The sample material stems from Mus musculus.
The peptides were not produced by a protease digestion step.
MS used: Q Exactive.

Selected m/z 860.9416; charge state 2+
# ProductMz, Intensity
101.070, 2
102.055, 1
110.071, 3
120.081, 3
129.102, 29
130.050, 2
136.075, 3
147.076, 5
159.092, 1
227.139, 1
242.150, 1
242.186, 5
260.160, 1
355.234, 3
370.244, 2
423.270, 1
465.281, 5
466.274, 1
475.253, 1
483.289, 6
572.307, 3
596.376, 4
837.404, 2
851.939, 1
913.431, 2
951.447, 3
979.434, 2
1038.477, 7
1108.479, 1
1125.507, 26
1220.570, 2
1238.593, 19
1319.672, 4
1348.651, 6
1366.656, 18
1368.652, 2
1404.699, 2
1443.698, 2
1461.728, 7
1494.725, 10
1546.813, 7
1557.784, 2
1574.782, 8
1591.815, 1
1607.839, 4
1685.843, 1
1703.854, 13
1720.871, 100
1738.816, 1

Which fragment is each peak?
immonium Q (101.070) | immonium F (120.081) | y1-17 (130.050) | y1 (147.076) | b2 (227.139) | y2-18 (242.150) | int LK (242.186) | y2 (260.160) | b3 (355.234) | int LKQ (370.244) | b4-18 (465.281) | b4 (483.289) | b5 (596.376) | y7 (837.404) | parent-18^2 (851.939) | y8 (951.447) | y9 (1038.477) | y10-17 (1108.479) | y10 (1125.507) | y11-18 (1220.570) | y11 (1238.593) | y12-18 (1348.651) | y12 (1366.656) | b12 (1404.699) | b13-18 (1443.698) | b13 (1461.728) | b14-17 (1557.784) | y14 (1607.839) | parent (1720.871)

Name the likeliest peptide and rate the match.
- [Acetyl]-ALKQISSNRC[Carbamidomethyl]FGGLQ (firm, 99%)

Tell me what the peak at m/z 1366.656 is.
For m/z 1366.656, the assignment is y12: the last 12 residues (QISSNRCFGGLQ), charge 1+.